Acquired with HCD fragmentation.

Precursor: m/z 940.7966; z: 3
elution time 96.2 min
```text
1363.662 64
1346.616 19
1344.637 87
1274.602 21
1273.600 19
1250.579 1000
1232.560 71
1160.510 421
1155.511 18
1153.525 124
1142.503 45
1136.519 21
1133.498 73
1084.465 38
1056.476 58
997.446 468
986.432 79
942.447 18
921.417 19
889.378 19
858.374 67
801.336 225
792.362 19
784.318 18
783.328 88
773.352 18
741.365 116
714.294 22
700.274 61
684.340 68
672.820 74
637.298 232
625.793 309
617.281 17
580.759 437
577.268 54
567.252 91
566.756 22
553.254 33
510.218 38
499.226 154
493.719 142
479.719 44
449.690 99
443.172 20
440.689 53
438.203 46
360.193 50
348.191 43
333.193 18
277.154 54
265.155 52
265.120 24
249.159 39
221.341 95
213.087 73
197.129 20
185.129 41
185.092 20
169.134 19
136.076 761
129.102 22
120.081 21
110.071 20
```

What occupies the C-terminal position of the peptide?
Valine [V].

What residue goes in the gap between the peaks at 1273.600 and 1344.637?
Subtraction gives 71.037, which matches the residue mass of alanine (A) (71.037).

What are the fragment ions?
265.155 = y2; 684.340 = y6; 741.365 = y7; 1056.476 = y10; 1153.525 = y11; 577.268 = y11 2+; 1250.579 = y12; 625.793 = y12 2+; 1363.662 = y13; 185.092 = b2; 443.172 = b4; 700.274 = b7; 997.446 = b10; 1160.510 = b11; 1273.600 = b12; 1344.637 = b13; 1232.560 = y12-H2O; 617.281 = y12-NH3 2+; 1142.503 = b11-H2O; 169.134 = int PV-CO; 185.129 = int LA; 197.129 = int PV; 213.087 = int PD; 249.159 = int YL-CO; 277.154 = int YL; 348.191 = int YLA; 360.193 = int PVY; 510.218 = int PPDAE; 110.071 = imm(H); 120.081 = imm(F); 136.076 = imm(Y); 1274.602 = b12 M+1

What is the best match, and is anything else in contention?
SPEEGAETPVYLALLPPDAEGPHGQFV
Match confidence: high
Lower-ranked matches: PSEEGAETPVYLALLPPDAEGPHGQFV (very low)
The peaks leave doubt about the order of one residue pair.